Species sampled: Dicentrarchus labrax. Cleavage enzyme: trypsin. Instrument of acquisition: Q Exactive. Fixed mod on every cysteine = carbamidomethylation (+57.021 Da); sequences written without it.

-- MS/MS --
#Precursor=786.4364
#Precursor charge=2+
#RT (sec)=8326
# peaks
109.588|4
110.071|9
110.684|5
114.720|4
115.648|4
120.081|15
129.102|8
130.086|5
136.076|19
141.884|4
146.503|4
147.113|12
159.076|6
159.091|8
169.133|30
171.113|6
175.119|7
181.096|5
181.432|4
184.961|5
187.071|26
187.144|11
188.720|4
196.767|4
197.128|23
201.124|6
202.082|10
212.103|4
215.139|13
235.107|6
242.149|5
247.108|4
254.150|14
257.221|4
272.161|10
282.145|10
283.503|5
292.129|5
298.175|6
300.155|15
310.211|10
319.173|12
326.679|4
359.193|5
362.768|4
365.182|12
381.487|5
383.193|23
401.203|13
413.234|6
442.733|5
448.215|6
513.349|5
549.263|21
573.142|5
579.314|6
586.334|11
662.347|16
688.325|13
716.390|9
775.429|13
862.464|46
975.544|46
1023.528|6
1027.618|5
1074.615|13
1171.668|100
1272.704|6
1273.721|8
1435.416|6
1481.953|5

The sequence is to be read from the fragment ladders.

For the precursor at m/z 786.4364 in charge state 2+, the neutral mass is 1570.858 Da.

Take water plus a proton (19.018) as the start and read the y series from the C-terminus:
y1 175.119: +156.101 = R
y3 319.173: +144.054 = perhaps G + S (order unknown)
y4 448.215: +129.042 = E
y5 549.263: +101.048 = T
y6 662.347: +113.084 = L/I
y7 775.429: +113.082 = L/I
y8 862.464: +87.035 = S
y9 975.544: +113.080 = L/I
y10 1074.615: +99.071 = V
y11 1171.668: +97.053 = P
y12 1272.704: +101.036 = T
Last y ion to MH+: 299.16 = perhaps L/I + W (order unknown)

Beginning at a proton (1.007), read the b ions from the N-terminus:
b ion 187.071: +186.064 = perhaps W, or A + D, or E + G (order unknown)
b ion 300.155: +113.084 = L/I
b ion 401.203: +101.048 = T

These singly charged ions give only part of the sequence: <gap 186.064>LTPVLSLLTE<gap 144.054>R. Mass does not tell L from I, so L stands for either.

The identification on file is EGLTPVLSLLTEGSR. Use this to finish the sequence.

Gap 186.064 -> EG (186.064)
Gap 144.054 -> GS (144.053)
Whole peptide: calculated 1570.857 Da, measured 1570.858.

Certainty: 0.99
Fragment matches:
m/z 159.08: a2
m/z 169.13: int PV-CO
m/z 171.11: int GL
m/z 175.12: y1
m/z 187.07: b2
m/z 187.14: int LT-CO
m/z 197.13: int PV
m/z 201.12: int LS
m/z 215.14: int LT
m/z 272.16: a3
m/z 282.15: b3-H2O
m/z 298.18: int TPV
m/z 300.16: b3
m/z 310.21: int PVL
m/z 319.17: y3
m/z 383.19: b4-H2O
m/z 401.20: b4
m/z 448.22: y4
m/z 549.26: y5
m/z 579.31: b6-H2O
m/z 586.33: y11^2
m/z 662.35: y6
m/z 775.43: y7
m/z 862.46: y8
m/z 975.54: y9
m/z 1074.62: y10
m/z 1171.67: y11
m/z 1272.70: y12